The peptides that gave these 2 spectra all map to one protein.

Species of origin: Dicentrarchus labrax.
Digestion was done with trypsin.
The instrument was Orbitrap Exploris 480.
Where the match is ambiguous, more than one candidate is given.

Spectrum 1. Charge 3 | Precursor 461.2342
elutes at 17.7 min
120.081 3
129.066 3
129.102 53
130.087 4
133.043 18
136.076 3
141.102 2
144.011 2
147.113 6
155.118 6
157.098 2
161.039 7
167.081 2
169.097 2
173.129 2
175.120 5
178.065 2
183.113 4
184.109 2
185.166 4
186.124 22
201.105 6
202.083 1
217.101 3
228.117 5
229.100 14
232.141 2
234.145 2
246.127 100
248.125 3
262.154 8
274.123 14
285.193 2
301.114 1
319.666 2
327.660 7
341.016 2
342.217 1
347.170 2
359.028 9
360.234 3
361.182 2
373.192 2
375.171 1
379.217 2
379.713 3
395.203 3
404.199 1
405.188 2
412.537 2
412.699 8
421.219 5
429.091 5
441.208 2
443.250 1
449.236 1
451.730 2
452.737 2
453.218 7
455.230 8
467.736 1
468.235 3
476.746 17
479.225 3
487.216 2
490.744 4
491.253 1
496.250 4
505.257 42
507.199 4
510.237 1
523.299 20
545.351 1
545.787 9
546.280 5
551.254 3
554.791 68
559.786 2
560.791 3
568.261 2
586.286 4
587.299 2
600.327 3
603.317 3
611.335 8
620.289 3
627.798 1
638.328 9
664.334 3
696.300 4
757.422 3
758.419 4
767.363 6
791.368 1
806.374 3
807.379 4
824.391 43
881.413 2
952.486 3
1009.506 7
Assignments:
129.102  y1-H2O
130.087  y1-NH3
133.043  a1
136.076  immonium Y
147.113  y1
157.098  internal VG
186.124  y2-H2O
246.127  a2
262.154  y4^2+
274.123  b2
285.193  internal VGK
319.666  y5^2+
342.217  internal VGKG
360.234  y3
373.192  b3
412.699  y7^2+
455.230  precursor-H2O^3+
467.736  y8-H2O^2+
468.235  y8-NH3^2+
476.746  y8^2+
496.250  y9-H2O^2+
505.257  y9^2+
523.299  y4
545.787  y10-H2O^2+
546.280  y10-NH3^2+
554.791  y10^2+
611.335  y11^2+
638.328  y5
767.363  y6
806.374  y7-H2O
824.391  y7
952.486  y8
1009.506  y9
Peptide call: C[+57.0215]IVGKGEDYRGK (0.99)

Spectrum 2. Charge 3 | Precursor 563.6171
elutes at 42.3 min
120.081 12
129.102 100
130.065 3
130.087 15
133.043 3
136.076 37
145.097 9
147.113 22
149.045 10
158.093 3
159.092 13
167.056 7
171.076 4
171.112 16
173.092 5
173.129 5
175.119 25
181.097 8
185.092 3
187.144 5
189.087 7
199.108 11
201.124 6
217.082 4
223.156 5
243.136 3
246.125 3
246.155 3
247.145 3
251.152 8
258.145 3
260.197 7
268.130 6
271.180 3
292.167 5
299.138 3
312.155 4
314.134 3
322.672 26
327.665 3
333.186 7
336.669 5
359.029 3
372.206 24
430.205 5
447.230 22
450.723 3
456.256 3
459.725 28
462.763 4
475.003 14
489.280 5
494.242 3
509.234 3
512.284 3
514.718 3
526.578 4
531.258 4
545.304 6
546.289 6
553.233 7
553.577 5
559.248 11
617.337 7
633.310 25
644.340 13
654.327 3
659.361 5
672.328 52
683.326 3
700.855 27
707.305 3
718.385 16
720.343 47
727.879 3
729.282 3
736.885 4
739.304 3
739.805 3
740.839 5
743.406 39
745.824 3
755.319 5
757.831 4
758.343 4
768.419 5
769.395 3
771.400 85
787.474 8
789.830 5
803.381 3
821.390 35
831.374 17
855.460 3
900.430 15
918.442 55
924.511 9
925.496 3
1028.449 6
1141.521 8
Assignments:
158.093  y1-NH3
159.092  immonium W
171.112  internal PT-CO
175.119  y1
181.097  internal PT-H2O
189.087  a2
199.108  internal PT
217.082  b2
243.136  internal EL
246.155  y2
327.665  b6-H2O^2+
333.186  y3
336.669  b6^2+
430.205  b4
447.230  y4
450.723  y8-H2O^2+
456.256  internal GREL
459.725  y8^2+
559.248  b5
633.310  y5
644.340  a6
672.328  b6
720.343  y6
727.879  y13-H2O^2+
736.885  y13^2+
743.406  a7
771.400  b7
803.381  y7-H2O
821.390  y7
900.430  y8-H2O
918.442  y8
Peptide call: SEGRELVPTSWNSAR (0.99)

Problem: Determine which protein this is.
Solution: Macrophage stimulating 1 (mst1, A0A8P4K5J9).

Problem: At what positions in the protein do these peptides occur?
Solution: SEGRELVPTSWNSAR (85-99), CIVGKGEDYRGK (166-177).

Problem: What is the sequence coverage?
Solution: Of the 766 residues in the protein, the peptides cover 27, or 4%.